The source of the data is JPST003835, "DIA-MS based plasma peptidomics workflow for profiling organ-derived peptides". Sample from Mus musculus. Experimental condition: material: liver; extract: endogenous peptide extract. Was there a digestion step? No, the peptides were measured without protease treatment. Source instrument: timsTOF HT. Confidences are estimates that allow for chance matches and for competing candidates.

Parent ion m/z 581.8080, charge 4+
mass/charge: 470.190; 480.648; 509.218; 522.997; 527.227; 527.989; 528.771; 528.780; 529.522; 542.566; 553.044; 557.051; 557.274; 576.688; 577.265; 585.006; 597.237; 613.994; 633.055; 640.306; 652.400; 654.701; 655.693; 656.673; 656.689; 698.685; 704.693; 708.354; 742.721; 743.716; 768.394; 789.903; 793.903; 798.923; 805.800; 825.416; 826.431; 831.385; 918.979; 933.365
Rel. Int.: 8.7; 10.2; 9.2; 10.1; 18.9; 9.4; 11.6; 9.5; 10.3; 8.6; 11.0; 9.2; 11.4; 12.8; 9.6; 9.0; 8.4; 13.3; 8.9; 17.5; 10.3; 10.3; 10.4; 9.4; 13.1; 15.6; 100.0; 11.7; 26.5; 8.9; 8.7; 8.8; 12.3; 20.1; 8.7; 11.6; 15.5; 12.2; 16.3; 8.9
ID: VLSGEDKSNIKAAWGKIGGHGAE [0.90]
Mods: none | Molecular formula: C101H162N30O33 | Monoisotopic mass: 2323.1921 Da | Bonds covered: 7 of 22
Peak annotations:
y(21)+++: 704.693
y(6)+: 527.227
y(7)+: 640.306
y(9)+: 825.416
y(21)++++: 528.771
y(19)+++: 656.673
y(6)-H2O+: 509.218
y(16)-NH3++: 789.903
y(8)+: 768.394
y(5)+: 470.190